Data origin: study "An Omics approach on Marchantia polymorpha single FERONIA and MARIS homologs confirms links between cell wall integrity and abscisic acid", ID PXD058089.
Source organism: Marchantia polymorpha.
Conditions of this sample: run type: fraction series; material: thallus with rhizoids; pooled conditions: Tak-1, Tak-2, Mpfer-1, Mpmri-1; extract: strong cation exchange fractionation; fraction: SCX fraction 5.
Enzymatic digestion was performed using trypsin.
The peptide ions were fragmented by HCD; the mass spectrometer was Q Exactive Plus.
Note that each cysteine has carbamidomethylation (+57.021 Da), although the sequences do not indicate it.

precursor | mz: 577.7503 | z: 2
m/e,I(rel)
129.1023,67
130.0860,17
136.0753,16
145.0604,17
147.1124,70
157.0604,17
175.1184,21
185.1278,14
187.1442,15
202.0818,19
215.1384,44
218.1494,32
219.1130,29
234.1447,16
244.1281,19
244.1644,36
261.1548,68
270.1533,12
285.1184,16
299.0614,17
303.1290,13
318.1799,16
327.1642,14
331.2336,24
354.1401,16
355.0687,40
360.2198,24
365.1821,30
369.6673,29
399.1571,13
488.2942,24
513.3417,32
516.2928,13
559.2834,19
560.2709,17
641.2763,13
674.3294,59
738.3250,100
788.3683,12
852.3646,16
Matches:
  SGGTNPSMM[+15.9949]TR - 60%
  SGGTNPSM[+15.9949]MTR - 40%
Protein match: Uncharacterized protein (AXG93_4876s1090, A0A176WC36); Measured neutral mass: 1153.486 Da
Explained peaks under the best match: 175.1184 y1; 641.2763 y5; 738.3250 y6; 369.6673 y6^2; 852.3646 y7; 145.0604 b2; 202.0818 b3; 303.1290 b4; 674.3294 y6-CH4SO; 788.3683 y7-CH4SO; 285.1184 b4-H2O; 399.1571 b5-H2O